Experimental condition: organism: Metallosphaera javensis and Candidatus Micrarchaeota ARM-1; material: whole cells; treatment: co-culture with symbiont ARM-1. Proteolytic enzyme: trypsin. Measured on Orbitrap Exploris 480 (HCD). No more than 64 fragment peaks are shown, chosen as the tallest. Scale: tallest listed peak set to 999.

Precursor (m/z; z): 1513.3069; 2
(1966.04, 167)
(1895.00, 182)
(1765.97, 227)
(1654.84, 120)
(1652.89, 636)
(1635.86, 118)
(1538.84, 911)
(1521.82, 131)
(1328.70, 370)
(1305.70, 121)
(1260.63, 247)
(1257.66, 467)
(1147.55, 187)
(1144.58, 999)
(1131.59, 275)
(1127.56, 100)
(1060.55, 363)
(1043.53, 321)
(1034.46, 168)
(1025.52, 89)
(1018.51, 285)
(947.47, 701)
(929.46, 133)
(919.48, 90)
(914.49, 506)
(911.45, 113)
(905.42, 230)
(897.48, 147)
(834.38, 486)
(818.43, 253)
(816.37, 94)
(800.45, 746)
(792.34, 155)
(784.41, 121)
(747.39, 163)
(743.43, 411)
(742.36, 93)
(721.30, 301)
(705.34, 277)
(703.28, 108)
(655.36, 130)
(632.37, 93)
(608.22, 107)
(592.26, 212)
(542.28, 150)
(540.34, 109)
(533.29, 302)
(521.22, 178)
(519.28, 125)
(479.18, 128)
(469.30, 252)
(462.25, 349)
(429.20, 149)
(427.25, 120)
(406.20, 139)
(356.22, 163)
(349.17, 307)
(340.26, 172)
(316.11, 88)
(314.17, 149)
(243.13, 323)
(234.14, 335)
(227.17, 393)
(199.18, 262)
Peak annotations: y2+ (234.14); y3+ (349.17); y4+ (462.25); y5+ (533.29); y7+ (743.43); y8+ (800.45); y9+ (914.49); y10+ (1043.53); y11+ (1144.58); y12+ (1257.66); y13+ (1328.70); y15+ (1538.84); y16+ (1652.89); y17+ (1765.97); y18+ (1895.00); y19+ (1966.04); b2+ (227.17); b3+ (340.26); b4+ (469.30); b5+ (632.37); b6+ (747.39); b7+ (818.43); b8+ (947.47); b9+ (1060.55); b10+ (1131.59); b11+ (1260.63); y10-H2O+ (1025.52); y11-NH3+ (1127.56); y15-NH3+ (1521.82); y16-NH3+ (1635.86); b8-H2O+ (929.46); a2+ (199.18); a8+ (919.48); int(LE) (243.13); int(AEL) (314.17); int(DAE) (316.11); int(ILE) (356.22); int(LEY) (406.20); int(LAEI) (427.25); int(DAEL) (429.20); int(EYDA) (479.18); int(ILEY) (519.28); int(LEYD) (521.22)
Peptide candidates: {"LILEYDAELAEINPLAITENGPLALDSK": "99%"}
Molecular formula: C136H221N31O46; Mass error: +2.8 ppm; Share of listed intensity explained: 77%; Cleavages seen: 23 of 27; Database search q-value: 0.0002; Order not shown by the fragments: P14-L15, P22-L23, S27-K28